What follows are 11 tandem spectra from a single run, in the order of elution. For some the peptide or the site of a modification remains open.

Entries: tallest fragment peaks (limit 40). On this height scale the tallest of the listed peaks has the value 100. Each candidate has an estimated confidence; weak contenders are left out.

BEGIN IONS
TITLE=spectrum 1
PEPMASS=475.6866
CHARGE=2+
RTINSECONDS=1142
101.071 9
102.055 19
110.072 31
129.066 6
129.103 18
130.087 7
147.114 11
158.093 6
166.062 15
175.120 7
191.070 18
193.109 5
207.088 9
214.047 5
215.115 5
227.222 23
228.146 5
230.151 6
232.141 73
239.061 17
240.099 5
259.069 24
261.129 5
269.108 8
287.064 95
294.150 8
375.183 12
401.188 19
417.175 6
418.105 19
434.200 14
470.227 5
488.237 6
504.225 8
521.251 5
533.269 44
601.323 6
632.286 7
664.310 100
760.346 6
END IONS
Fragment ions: 175.120 [y1+] | 232.141 [y2+] | 434.200 [y4+] | 533.269 [y5+] | 664.310 [y6+] | 401.188 [y7++] | 287.064 [b2+] | 418.105 [b3+] | 158.093 [y1-NH3+] | 215.115 [y2-NH3+] | 417.175 [y4-NH3+] | 259.069 [a2+] | 269.108 [internal HM] | 110.072 [imm H]
Rank 1: C[+45.9877]HMVSDGR
Confidence: high, 90%
Protein match: Microfibril-associated glycoprotein 4-like (mfap4.14, A0A2R8RUH9)
Taxon: Danio rerio
Precursor neutral mass: 949.359 Da

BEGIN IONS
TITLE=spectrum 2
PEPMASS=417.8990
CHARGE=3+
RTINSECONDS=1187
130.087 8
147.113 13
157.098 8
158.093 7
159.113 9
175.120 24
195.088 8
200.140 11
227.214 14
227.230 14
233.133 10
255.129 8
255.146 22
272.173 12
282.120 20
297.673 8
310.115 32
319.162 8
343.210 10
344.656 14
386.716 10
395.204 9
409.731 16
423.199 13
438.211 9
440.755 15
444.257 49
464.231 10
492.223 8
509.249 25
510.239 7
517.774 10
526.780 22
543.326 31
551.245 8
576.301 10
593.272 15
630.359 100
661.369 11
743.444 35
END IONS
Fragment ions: 175.120 [y1+] | 272.173 [y2+] | 343.210 [y3+] | 444.257 [y4+] | 543.326 [y5+] | 630.359 [y6+] | 743.444 [y7+] | 440.755 [y8++] | 526.780 [y10++] | 200.140 [b2+] | 509.249 [b5+] | 255.129 [b5++] | 158.093 [y1-NH3+] | 255.146 [y2-NH3+] | 517.774 [y10-H2O++] | 492.223 [b5-NH3+] | 195.088 [internal GH] | 310.115 [internal N(deam)GH] | 395.204 [internal GHLS] | 423.199 [internal N(deam)GHL] | 438.211 [internal KN(deam)GH]
Rank 1: AKN(deam)GHLSVTAPR
Confidence: high, 95%
Precursor mass error: +1.6 ppm
Protein match: Unconventional myosin-Ic (myo1cb, A0A286Y9H2)
Taxon: Danio rerio
Precursor neutral mass: 1250.675 Da

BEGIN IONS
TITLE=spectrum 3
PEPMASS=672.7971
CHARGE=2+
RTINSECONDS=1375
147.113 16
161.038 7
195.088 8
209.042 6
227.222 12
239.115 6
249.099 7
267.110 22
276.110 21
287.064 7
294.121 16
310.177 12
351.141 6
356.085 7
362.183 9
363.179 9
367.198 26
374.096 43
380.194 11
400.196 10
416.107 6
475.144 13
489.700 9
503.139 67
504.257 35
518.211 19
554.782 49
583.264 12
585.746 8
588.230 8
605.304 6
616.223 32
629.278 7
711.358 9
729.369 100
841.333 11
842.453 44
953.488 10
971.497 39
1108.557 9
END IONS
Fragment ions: 147.113 [y1+] | 310.177 [y2+] | 367.198 [y3+] | 504.257 [y4+] | 729.369 [y6+] | 842.453 [y7+] | 971.497 [y8+] | 1108.557 [y9+] | 554.782 [y9++] | 629.278 [y10++] | 374.096 [b3+] | 503.139 [b4+] | 616.223 [b5+] | 841.333 [b7+] | 489.700 [b8++] | 518.211 [b9++] | 953.488 [y8-H2O+] | 356.085 [b3-H2O+] | 209.042 [a2+] | 475.144 [a4+] | 588.230 [a5+] | 195.088 [internal HG] | 239.115 [internal HE-CO] | 249.099 [internal HE-H2O] | 267.110 [internal HE] | 287.064 [internal C[+45.9877]H] | 362.183 [internal HEL-H2O] | 363.179 [internal PQH] | 380.194 [internal HEL] | 416.107 [internal C[+45.9877]HE] | 583.264 [internal PQHGY]
Rank 1: SC[+45.9877]HELPQHGYK
Confidence: high, 90%
Precursor neutral mass: 1343.580 Da

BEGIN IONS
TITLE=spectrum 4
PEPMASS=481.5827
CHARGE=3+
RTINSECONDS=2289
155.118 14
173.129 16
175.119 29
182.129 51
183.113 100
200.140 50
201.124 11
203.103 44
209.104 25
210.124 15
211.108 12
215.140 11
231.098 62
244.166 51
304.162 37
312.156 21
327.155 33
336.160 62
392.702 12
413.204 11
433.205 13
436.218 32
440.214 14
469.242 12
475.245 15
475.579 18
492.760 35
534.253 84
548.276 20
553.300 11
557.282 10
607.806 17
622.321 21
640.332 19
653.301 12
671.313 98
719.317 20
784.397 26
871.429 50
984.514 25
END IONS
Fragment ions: 175.119 [y1+] | 304.162 [y2+] | 433.205 [y3+] | 534.253 [y4+] | 671.313 [y5+] | 336.160 [y5++] | 784.397 [y6+] | 392.702 [y6++] | 871.429 [y7+] | 436.218 [y7++] | 984.514 [y8+] | 492.760 [y8++] | 557.282 [y9++] | 607.806 [y10++] | 653.301 [y5-H2O+] | 327.155 [y5-H2O++] | 548.276 [y9-H2O++] | 210.124 [b2-H2O+] | 211.108 [b2-NH3+] | 312.156 [b3-NH3+] | 440.214 [b4-H2O+] | 553.300 [b5-H2O+] | 640.332 [b6-H2O+] | 200.140 [a2+] | 475.245 [parent-H2O+++] | 173.129 [internal VT-CO] | 183.113 [internal VT-H2O] | 201.124 [internal VT] | 203.103 [internal TE-CO] | 231.098 [internal TE] | 475.579 [parent-H2O+++ M+1]
Rank 1: QVTELSIHTEER at M+1
Confidence: very high, 99%
Protein match: Eukaryotic translation initiation factor 4 gamma 1-like isoform X1 (eif4g1b, A0AC58HE06)
Taxon: Danio rerio
Precursor neutral mass: 1441.726 Da (M+1 peak)

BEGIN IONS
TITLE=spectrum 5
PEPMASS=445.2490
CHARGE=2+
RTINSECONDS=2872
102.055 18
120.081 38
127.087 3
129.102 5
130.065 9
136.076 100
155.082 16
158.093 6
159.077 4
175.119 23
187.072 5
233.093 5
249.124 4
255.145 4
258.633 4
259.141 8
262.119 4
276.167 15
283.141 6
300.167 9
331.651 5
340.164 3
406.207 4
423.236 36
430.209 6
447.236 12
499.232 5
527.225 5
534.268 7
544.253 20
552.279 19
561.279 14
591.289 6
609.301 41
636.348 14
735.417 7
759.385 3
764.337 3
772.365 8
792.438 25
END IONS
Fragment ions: 175.119 [y1+] | 636.348 [y5+] | 735.417 [y6+] | 792.438 [y7+] | 155.082 [b2+] | 158.093 [y1-NH3+] | 127.087 [a2+] | 120.081 [imm F]
Rank 1: PGVTVNFR
Confidence: very high, 98%
Precursor mass error: +1.9 ppm
Protein match: Eukaryotic translation initiation factor 4 gamma 1a isoform X1 (eif4g1a, A0A8M3B020)
Taxon: Danio rerio
Precursor neutral mass: 888.483 Da

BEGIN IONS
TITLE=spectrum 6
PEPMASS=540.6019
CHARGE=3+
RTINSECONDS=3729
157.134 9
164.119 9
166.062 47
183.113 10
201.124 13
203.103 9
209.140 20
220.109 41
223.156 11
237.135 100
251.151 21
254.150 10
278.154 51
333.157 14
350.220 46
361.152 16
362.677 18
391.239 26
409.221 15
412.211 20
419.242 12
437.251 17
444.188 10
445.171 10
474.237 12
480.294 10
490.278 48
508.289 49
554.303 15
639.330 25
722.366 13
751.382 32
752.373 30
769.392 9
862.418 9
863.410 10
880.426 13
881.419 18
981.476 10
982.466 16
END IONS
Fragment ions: 278.154 [y2+] | 391.239 [y3+] | 554.303 [y4+] | 769.392 [y6+] | 880.426 [y7+] | 981.476 [y8+] | 237.135 [b2+] | 350.220 [b3+] | 437.251 [b4+] | 508.289 [b5+] | 639.330 [b6+] | 751.382 [y6-H2O+] | 752.373 [y6-NH3+] | 862.418 [y7-H2O+] | 419.242 [b4-H2O+] | 490.278 [b5-H2O+] | 722.366 [b7-H2O+] | 209.140 [a2+] | 480.294 [a5+] | 183.113 [internal LS-H2O] | 201.124 [internal LS] | 223.156 [internal HL-CO] | 251.151 [internal HL] | 409.221 [internal HLSA]
Rank 1: VHLSAMTE(-h2o)NTYLMK
Confidence: moderate, 75%
Other candidates: VHLSAMTENT(-h2o)YLMK - very low, 10%; VHLSAMT(-h2o)ENTYLMK - very low, 5%
The site of the modification is ambiguous.
Protein match: Vitellogenin 5 precursor (vtg5, A0A8M1N6R0)
Taxon: Danio rerio
Precursor neutral mass: 1618.784 Da

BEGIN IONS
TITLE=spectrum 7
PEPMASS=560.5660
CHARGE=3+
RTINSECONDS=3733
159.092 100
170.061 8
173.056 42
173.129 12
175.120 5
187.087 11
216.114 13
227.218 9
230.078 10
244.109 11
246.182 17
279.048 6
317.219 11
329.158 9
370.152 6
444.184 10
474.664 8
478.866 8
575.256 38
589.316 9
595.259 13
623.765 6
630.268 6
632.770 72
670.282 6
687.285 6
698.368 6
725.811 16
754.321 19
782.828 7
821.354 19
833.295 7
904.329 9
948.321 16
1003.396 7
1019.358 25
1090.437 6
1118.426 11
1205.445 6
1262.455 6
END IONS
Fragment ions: 246.182 [y2+] | 317.219 [y3+] | 595.259 [y5+] | 821.354 [y7+] | 575.256 [y10++] | 632.770 [y11++] | 725.811 [y12++] | 754.321 [y13++] | 782.828 [y14++] | 173.056 [b2+] | 230.078 [b3+] | 623.765 [y11-H2O++] | 216.114 [internal GW-CO] | 244.109 [internal GW] | 279.048 [internal EC[+45.9877]] | 329.158 [internal DGR] | 444.184 [internal DGRD] | 159.092 [imm W]
Rank 1: DGGWDGRDPEC[+45.9877]EAVK
Confidence: low, 40%
Precursor neutral mass: 1678.676 Da

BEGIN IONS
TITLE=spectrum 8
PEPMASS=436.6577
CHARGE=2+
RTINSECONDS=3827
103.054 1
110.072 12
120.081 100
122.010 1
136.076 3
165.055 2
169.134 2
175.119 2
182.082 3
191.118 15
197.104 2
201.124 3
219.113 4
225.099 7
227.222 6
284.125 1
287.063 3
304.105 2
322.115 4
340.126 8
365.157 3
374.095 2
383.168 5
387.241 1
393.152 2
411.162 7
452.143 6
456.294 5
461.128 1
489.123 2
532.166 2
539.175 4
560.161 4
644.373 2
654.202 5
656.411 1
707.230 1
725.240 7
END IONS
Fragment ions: 452.143 [y3+] | 539.175 [y4+] | 654.202 [y5+] | 725.240 [y6+] | 219.113 [b2+] | 707.230 [b6+] | 191.118 [a2+] | 197.104 [internal SH-CO] | 225.099 [internal SH] | 287.063 [internal HC[+45.9877]] | 322.115 [internal DSH-H2O] | 340.126 [internal DSH] | 374.095 [internal SHC[+45.9877]] | 411.162 [internal ADSH] | 489.123 [internal DSHC[+45.9877]] | 110.072 [imm H] | 120.081 [imm F]
Rank 1: FADSHC[+45.9877]F
Confidence: high, 85%
Precursor neutral mass: 871.301 Da

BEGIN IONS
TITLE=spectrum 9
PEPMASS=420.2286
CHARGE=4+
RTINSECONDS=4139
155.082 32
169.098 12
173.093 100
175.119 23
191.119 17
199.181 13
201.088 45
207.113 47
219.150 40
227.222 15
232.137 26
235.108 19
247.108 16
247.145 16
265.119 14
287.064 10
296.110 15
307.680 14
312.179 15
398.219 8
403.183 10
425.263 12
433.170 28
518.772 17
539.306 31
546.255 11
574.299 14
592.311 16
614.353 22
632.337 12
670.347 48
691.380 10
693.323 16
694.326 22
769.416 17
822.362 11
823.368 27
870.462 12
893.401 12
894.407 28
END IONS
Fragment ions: 175.119 [y1+] | 312.179 [y2+] | 425.263 [y3+] | 539.306 [y4+] | 670.347 [y5+] | 769.416 [y6+] | 870.462 [y7+] | 518.772 [y9++] | 398.219 [y11+++] | 632.337 [y12++] | 247.145 [b2+] | 219.150 [a2+]
Rank 1: VFAPAGVS(-h2o)PTVMNLHR
Confidence: moderate, 75%
Other candidates: VFAPAGVSPT(-h2o)VMNLHR - very low, 10%
The site of the modification is ambiguous.
Precursor neutral mass: 1676.885 Da

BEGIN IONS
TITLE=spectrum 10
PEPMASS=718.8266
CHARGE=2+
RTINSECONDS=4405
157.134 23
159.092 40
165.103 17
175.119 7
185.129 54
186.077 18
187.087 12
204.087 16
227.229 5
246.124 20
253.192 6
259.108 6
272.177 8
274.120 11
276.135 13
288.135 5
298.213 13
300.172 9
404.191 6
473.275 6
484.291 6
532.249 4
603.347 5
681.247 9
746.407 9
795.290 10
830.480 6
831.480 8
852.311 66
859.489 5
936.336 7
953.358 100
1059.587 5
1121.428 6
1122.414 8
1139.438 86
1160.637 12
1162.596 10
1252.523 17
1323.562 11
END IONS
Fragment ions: 404.191 [y3+] | 532.249 [y4+] | 681.247 [y5+] | 795.290 [y6+] | 852.311 [y7+] | 953.358 [y8+] | 1139.438 [y9+] | 1252.523 [y10+] | 1323.562 [y11+] | 185.129 [b2+] | 298.213 [b3+] | 484.291 [b4+] | 936.336 [y8-NH3+] | 1121.428 [y9-H2O+] | 1122.414 [y9-NH3+] | 157.134 [a2+] | 272.177 [internal IW-CO] | 288.135 [internal WT] | 300.172 [internal IW] | 159.092 [imm W]
Rank 1: IAIWTGNC[+45.9877]QNRD
Confidence: high, 90%
Protein match: Eukaryotic translation initiation factor 4E family member 1c isoform X1 (eif4e1c, A0AC58H109)
Taxon: Danio rerio
Precursor neutral mass: 1435.639 Da

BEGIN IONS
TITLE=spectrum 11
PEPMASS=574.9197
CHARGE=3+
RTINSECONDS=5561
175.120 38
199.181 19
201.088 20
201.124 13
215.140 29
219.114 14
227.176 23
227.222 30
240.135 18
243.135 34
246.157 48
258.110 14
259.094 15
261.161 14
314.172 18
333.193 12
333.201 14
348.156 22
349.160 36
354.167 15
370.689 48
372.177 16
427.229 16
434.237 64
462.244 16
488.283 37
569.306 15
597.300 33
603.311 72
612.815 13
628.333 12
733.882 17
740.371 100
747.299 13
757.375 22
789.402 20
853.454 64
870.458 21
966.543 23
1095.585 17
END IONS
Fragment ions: 175.120 [y1+] | 246.157 [y2+] | 333.193 [y3+] | 434.237 [y4+] | 597.300 [y5+] | 227.176 [b2+] | 199.181 [a2+]
Rank 1: LLMM[+15.9949]AGIDDC[+45.9877]YTSAR at M+1
Confidence: low, 50%
Other candidates: LLM[+15.9949]MAGIDDC[+45.9877]YTSAR at M+1 - very low, 25%
The site of the modification is ambiguous.
Precursor neutral mass: 1721.737 Da (M+1 peak)

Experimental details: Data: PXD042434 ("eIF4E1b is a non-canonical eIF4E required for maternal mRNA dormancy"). Sampled organism(s): Danio rerio. Protein digestion was performed with trypsin. Acquired with HCD fragmentation.